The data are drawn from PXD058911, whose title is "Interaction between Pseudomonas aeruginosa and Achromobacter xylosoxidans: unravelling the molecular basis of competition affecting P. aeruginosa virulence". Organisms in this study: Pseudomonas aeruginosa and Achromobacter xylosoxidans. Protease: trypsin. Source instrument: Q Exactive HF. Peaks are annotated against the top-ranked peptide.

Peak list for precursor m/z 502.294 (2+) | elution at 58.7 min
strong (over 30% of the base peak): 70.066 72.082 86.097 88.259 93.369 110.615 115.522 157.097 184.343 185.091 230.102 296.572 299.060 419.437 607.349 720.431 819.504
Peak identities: 70.066 [immonium P], 72.082 [immonium V], 86.097 [immonium L/I], 157.097 [a(2)], 185.091 [b(2)], 607.349 [y(5)], 720.431 [y(6)], 819.504 [y(7)]
Sequences that fit: {"SPVLIEAFK": "90%"}
PTMs: none
Theoretical neutral mass: 1002.5750 Da
Matched intensity: 59%
Bonds covered: 3 of 8
Protein match: Alkyl hydroperoxide reductase AhpD (ahpD, A0A0D6GJM9)
Protein's organism: Alcaligenes xylosoxydans
Order taken from the database: S1-P2, I5-K9